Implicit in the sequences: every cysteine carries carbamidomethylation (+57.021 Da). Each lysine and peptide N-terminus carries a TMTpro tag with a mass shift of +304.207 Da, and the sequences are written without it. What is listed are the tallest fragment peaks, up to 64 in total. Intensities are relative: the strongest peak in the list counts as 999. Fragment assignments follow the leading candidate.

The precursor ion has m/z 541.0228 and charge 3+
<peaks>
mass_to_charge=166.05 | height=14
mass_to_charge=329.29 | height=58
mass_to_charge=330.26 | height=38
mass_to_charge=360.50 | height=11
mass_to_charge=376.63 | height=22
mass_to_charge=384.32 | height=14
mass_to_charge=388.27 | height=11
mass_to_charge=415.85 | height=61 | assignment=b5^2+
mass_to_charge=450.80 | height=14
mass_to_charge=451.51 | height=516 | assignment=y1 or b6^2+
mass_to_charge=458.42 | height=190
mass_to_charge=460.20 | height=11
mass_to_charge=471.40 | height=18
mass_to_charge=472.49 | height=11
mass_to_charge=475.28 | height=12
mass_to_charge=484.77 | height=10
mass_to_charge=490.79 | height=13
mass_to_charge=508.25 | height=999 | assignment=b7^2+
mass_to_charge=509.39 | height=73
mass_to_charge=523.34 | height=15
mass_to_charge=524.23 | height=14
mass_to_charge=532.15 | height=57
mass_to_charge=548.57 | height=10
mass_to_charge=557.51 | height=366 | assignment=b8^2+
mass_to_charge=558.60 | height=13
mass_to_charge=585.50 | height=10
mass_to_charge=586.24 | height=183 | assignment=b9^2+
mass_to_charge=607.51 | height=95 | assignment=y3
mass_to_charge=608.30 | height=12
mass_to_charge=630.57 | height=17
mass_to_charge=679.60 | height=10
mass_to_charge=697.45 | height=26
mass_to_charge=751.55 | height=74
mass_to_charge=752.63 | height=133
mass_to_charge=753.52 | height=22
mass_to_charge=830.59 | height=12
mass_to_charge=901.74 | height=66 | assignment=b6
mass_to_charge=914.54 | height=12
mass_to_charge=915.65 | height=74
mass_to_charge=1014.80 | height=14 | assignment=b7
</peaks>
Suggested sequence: LAIVEALVGK [0.99]
Mass error: -0.3 ppm
Explained intensity: 69%
Cleavages seen: 5 of 9
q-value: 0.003
Protein match: Parkinson disease protein 7 homolog (Park7, Q99LX0)
Specificity: one end was not made by the enzyme

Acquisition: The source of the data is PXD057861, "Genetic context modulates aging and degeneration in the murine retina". The sample derives from Mus musculus. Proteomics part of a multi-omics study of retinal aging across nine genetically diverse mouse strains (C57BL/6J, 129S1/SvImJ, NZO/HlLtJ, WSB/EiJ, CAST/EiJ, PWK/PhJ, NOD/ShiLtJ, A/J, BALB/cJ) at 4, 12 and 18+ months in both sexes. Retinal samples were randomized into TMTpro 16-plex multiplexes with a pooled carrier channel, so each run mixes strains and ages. Proteins were digested with trypsin. Which instrument and fragmentation? Orbitrap Eclipse and CID. Expect fragment mass errors of up to 0.5 m/z.